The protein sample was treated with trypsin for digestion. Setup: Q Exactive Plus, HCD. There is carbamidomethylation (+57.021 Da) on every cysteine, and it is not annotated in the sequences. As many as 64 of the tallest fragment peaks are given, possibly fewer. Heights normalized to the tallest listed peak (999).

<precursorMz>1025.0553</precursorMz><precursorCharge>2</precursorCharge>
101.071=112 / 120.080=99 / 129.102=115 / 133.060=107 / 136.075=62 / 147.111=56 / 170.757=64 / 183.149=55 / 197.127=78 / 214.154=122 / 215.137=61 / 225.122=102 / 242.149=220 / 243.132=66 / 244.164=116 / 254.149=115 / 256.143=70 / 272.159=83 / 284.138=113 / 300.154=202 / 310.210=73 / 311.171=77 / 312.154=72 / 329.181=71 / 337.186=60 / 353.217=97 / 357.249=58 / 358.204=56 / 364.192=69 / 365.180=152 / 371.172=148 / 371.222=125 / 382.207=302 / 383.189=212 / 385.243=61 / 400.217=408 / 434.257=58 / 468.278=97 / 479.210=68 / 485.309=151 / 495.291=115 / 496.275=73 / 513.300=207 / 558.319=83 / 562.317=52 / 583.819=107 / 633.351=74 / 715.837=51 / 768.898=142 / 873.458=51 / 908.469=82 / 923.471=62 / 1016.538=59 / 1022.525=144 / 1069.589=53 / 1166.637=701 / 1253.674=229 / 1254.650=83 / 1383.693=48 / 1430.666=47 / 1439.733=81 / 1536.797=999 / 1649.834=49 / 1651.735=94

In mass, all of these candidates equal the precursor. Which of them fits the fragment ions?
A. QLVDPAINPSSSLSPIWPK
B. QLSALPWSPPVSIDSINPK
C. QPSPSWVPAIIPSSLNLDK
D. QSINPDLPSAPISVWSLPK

B; QLSALPWSPPVSIDSINPK.

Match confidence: firm
Peak identities:
- 101.071: a1
- 129.102: y1-H2O
- 147.111: y1
- 197.127: int PV
- 214.154: a2
- 225.122: b2-NH3
- 242.149: b2
- 244.164: y2
- 254.149: int LSA-H2O
- 256.143: int PW-CO
- 272.159: int LSA
- 284.138: int PW
- 311.171: b3-H2O
- 312.154: b3-NH3
- 329.181: b3
- 358.204: y3
- 371.172: int PWS
- 382.207: b4-H2O
- 383.189: b4-NH3
- 385.243: int LSAL
- 400.217: b4
- 495.291: b5-H2O
- 496.275: b5-NH3
- 513.300: b5
- 558.319: y5
- 583.819: y11++
- 768.898: y14++
- 873.458: y8
- 1016.538: precursor-NH3++
- 1069.589: y10
- 1166.637: y11
- 1253.674: y12
- 1439.733: y13
- 1536.797: y14